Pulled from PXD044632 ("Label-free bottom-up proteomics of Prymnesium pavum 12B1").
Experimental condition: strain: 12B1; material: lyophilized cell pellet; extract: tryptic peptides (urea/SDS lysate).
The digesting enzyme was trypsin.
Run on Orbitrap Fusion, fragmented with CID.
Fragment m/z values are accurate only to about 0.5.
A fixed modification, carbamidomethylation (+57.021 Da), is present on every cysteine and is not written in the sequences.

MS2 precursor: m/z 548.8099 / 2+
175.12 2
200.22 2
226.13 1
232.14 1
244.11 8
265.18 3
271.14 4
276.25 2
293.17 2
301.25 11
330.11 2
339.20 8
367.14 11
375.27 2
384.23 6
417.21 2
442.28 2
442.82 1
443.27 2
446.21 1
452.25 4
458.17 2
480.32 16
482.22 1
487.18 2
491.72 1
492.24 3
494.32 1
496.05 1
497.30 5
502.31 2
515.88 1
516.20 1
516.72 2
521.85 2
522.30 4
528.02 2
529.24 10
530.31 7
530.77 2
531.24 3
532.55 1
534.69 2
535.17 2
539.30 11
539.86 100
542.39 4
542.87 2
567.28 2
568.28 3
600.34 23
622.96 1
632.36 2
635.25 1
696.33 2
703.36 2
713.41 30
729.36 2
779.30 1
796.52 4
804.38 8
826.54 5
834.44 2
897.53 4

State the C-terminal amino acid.
K, that is, lysine.

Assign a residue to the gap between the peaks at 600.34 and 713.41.
The step is 113.07; leucine or isoleucine (L/I) has residue mass 113.08 and matches it.

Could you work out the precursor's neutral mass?
Computed: 1095.605 Da. Method: (m/z − 1.00728) × 2.

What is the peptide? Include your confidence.
QAAIIAPMPGK, probability 99%

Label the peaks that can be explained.
265.18 y5^2, 271.14 b3, 301.25 y3, 367.14 b4-NH3, 384.23 b4, 480.32 b5-NH3, 497.30 b5, 529.24 y5, 539.86 precursor-H2O^2, 568.28 b6, 600.34 y6, 713.41 y7, 796.52 b8, 826.54 y8, 897.53 y9

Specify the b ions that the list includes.
b3, b4, b5, b6 and b8.

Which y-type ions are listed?
y3, y5, y6, y7, y8 and y9.